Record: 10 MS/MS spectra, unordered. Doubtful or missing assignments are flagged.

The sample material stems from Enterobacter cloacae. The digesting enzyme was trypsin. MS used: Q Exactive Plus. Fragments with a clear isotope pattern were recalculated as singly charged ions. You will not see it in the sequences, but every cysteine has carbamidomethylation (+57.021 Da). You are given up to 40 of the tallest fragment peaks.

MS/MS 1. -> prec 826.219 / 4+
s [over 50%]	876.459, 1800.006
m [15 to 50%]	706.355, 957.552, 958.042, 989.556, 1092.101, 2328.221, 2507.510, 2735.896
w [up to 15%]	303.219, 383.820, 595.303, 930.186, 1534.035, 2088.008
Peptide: LPAGSRPLLVSHGIALGCLVSTILGLPAYAER
How sure: low
Next best: none found
Annotation:
706.355 y_6
876.459 y_8
989.556 y_9
1092.101 b_22-NH3²⁺
1800.006 b_18

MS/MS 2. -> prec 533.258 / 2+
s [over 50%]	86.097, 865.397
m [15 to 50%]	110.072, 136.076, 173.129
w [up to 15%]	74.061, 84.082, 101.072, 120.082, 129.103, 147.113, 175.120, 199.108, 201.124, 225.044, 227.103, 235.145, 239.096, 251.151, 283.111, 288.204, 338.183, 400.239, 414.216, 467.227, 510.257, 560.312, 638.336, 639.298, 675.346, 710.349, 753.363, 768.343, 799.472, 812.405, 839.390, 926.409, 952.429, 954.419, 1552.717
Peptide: ISPEEFSEK
How sure: high
Next best: none found
Formula: C47H72N10O18; Bond coverage: 6 of 8; Protein's organism: Enterobacter cloacae; Residues whose order the peaks leave open: F6-E8
Annotation:
84.082 imm K-NH3
86.097 imm L/I
120.082 imm F
129.103 y_1-H2O
147.113 y_1
173.129 a_2
199.108 internal-PE-CO
201.124 b_2
227.103 internal-PE
510.257 y_4
639.298 y_5
768.343 y_6
865.397 y_7
952.429 y_8

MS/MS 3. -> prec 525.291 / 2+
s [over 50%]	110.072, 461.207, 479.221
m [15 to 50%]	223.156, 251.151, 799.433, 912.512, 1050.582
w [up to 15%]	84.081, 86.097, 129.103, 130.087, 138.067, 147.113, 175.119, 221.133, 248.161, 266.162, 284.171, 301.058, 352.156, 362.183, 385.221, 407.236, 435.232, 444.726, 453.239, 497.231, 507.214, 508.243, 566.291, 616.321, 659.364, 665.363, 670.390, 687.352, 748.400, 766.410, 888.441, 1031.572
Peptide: HLESVVTHK
How sure: high
Next best: none found
Formula: C46H76N14O14; Bond coverage: 7 of 8; Protein's organism: Enterobacter cloacae; Residues whose order the peaks leave open: S4-V5
Annotation:
84.081 imm K-NH3
86.097 imm L/I
110.072 imm H
129.103 y_1-H2O
130.087 y_1-NH3
147.113 y_1
223.156 a_2
251.151 b_2
266.162 y_2-H2O
284.171 y_2
362.183 b_3-H2O
385.221 y_3
566.291 b_5
665.363 b_6
670.390 y_6
748.400 b_7-H2O
766.410 b_7
799.433 y_7
912.512 y_8

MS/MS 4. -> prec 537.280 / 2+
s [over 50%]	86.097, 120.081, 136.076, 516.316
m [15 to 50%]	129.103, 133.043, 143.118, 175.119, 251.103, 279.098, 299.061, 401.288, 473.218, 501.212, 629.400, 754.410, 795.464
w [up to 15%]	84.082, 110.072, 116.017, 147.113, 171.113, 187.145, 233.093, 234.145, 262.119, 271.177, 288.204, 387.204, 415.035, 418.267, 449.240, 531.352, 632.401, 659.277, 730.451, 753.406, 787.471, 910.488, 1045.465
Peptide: YDYTIAISK
How sure: high
Next best: none found
Formula: C50H76N10O16; Bond coverage: 7 of 8; Protein's organism: Enterobacter cloacae; Residues whose order the peaks leave open: A6-I7
Annotation:
84.082 imm K-NH3
86.097 imm L/I
129.103 y_1-H2O
136.076 imm Y
147.113 y_1
234.145 y_2
251.103 a_2
279.098 b_2
418.267 y_4
449.240 internal-YTIA
531.352 y_5
632.401 y_6
795.464 y_7
910.488 y_8

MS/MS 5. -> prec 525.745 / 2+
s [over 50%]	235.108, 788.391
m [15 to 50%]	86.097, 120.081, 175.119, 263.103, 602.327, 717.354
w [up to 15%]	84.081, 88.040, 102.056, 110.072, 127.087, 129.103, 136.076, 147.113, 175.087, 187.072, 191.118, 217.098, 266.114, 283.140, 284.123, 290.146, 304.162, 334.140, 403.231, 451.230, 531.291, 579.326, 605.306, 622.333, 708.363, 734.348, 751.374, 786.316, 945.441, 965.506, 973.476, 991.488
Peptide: DFADAQLDR
How sure: high
Next best: none found
Formula: C44H67N13O17; Bond coverage: 7 of 8; Residues whose order the peaks leave open: D1-F2
Annotation:
86.097 imm L/I
88.040 a_1
120.081 imm F
175.119 y_1
187.072 internal-AD
235.108 a_2
263.103 b_2
290.146 y_2
334.140 b_3
403.231 y_3
531.291 y_4
602.327 y_5
717.354 y_6
788.391 y_7

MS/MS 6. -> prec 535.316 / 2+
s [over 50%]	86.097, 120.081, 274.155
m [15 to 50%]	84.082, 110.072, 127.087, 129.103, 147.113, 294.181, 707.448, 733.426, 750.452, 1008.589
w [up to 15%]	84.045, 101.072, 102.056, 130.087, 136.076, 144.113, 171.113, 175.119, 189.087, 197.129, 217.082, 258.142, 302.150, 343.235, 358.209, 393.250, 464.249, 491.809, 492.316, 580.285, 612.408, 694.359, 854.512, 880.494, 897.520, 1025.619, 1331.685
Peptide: SEIQLGVPVK
How sure: high
Next best: none found
Formula: C48H84N12O15; Bond coverage: 4 of 9; Protein's organism: Enterobacter cloacae; Residues whose order the peaks leave open: S1-E2, I3-Q4, L5-V7, P8-V9
Annotation:
84.045 imm E-H2O
84.082 imm K-NH3
86.097 imm L/I
101.072 imm Q
102.056 imm E
129.103 y_1-H2O
130.087 y_1-NH3
147.113 y_1
189.087 a_2
217.082 b_2
343.235 y_3
612.408 y_6

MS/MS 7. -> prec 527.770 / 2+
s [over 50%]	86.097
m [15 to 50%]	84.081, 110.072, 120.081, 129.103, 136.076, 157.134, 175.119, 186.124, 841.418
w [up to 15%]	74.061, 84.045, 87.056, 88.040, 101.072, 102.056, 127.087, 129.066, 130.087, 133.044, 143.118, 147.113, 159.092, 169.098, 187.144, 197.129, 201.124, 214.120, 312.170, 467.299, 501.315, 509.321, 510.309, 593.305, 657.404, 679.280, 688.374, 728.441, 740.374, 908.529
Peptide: NVTFTYPGR
How sure: high
Next best: none found
Formula: C48H71N13O14; Bond coverage: 4 of 8; Residues whose order the peaks leave open: N1-V2, T5-G8
Annotation:
74.061 imm T
87.056 a_1
120.081 imm F
136.076 imm Y
175.119 y_1
186.124 a_2
214.120 b_2
312.170 y_3-NH3
593.305 y_5
740.374 y_6
841.418 y_7

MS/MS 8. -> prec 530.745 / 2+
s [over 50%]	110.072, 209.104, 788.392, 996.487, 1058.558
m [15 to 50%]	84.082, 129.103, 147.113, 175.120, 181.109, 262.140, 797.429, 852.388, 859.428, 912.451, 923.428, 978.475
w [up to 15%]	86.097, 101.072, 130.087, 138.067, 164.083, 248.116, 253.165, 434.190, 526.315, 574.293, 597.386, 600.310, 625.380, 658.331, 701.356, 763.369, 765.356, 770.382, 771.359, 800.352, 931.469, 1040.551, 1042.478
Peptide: HASTM[+15.9949]NIDR
How sure: high
Next best: none found
Formula: C41H69N15O16S; Bond coverage: 4 of 8; Residues whose order the peaks leave open: T4-D8
Annotation:
86.097 imm L/I
110.072 imm H
175.120 y_1
181.109 a_2
209.104 b_2
600.310 y_5-CH4SO
701.356 y_6-CH4SO
765.356 y_6
788.392 y_7-CH4SO
852.388 y_7
859.428 y_8-CH4SO
923.428 y_8

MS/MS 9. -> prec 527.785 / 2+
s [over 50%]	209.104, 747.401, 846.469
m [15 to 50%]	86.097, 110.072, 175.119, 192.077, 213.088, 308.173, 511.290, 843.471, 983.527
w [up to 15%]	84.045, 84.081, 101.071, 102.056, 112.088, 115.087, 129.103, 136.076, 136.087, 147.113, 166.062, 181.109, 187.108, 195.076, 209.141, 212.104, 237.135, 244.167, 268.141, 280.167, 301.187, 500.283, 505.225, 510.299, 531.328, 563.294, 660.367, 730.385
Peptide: AHVSEGVVTR
How sure: high
Next best: none found
Formula: C44H75N15O15; Bond coverage: 6 of 9; Protein's organism: Enterobacter cloacae; Residues whose order the peaks leave open: G6-T9
Annotation:
84.045 imm E-H2O
102.056 imm E
110.072 imm H
112.088 imm R-NH3
175.119 y_1
181.109 a_2
187.108 internal-VS
209.104 b_2
209.141 internal-HV-CO
237.135 internal-HV
308.173 b_3
531.328 y_5
660.367 y_6
747.401 y_7
846.469 y_8
983.527 y_9

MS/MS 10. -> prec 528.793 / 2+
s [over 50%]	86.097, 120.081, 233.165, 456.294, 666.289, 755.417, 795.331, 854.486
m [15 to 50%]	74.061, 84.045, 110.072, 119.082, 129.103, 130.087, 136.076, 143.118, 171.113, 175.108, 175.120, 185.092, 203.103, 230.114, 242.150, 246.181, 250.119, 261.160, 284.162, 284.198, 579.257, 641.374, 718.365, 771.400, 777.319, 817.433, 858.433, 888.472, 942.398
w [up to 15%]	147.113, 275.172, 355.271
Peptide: TTVNGQPALR
How sure: high
Next best: none found
Formula: C44H77N15O15; Bond coverage: 5 of 9; Residues whose order the peaks leave open: G5-Q6, P7-L9
Annotation:
74.061 a_1
84.045 imm Q-NH3
86.097 imm L/I
175.108 a_2
175.120 y_1
185.092 b_2-H2O
203.103 b_2
284.162 b_3-H2O
456.294 y_4
641.374 y_6
755.417 y_7
854.486 y_8